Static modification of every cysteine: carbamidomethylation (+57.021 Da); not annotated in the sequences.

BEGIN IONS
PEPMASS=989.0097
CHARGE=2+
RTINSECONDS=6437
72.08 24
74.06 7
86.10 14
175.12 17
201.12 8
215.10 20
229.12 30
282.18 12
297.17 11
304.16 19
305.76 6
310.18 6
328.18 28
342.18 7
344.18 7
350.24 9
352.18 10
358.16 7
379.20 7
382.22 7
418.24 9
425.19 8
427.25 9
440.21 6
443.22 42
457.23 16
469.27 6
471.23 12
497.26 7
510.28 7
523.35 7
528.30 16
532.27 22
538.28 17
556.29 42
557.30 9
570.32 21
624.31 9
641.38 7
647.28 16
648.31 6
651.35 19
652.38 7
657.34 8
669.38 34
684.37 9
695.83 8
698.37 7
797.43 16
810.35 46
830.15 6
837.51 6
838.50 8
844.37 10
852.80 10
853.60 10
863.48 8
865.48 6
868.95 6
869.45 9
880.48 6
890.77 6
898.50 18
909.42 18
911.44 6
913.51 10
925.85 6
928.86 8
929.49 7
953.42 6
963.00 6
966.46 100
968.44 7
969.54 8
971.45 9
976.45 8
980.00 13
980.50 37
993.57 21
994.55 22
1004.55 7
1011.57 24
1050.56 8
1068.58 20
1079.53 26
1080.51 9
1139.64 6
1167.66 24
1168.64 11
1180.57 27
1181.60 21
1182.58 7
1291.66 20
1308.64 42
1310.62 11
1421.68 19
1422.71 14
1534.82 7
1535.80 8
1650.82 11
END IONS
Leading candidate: EVVDLLQTLGVYDDIER
Assignment confidence: 0.99
Intensity explained: 57% | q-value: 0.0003 | Taxon: Haloferax mediterranei | Measured neutral mass: 1976.005 Da | Order not shown by the fragments: E1-V2, Y12-D13, D14-I15
Fragment annotation: 175.12 y1; 304.16 y2; 532.27 y4; 810.35 y6; 909.42 y7; 966.46 y8; 1079.53 y9; 1180.57 y10; 1308.64 y11; 1534.82 y13; 229.12 b2; 328.18 b3; 443.22 b4; 556.29 b5; 669.38 b6; 797.43 b7; 898.50 b8; 1011.57 b9; 1068.58 b10; 1167.66 b11; 310.18 b3-H2O; 538.28 b5-H2O; 880.48 b8-H2O; 993.57 b9-H2O; 994.55 b9-NH3; 1050.56 b10-H2O; 201.12 a2; 641.38 a6; 980.00 p-H2O++; 980.50 p-NH3++; 215.10 int. VD; 358.16 int. DIE; 72.08 V immonium; 86.10 L/I immonium

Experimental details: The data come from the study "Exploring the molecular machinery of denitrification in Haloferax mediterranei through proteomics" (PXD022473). This sample is of Haloferax mediterranei ATCC 33500 origin. The sample: strain: R-4 (ATCC 33500); material: membrane fraction (detergent micelles); genotype: wild type; treatment: anaerobic with 50 mM nitrate (denitrifying); time: 6 days anaerobic incubation; medium: 20% salt water with 0.5% yeast extract; extract: Triton X-100 solubilised membrane proteins; method: reversed-phase peptide LC, positive ESI QTOF, Auto MS/MS. Digested with trypsin. Note that fragmentation was by CID.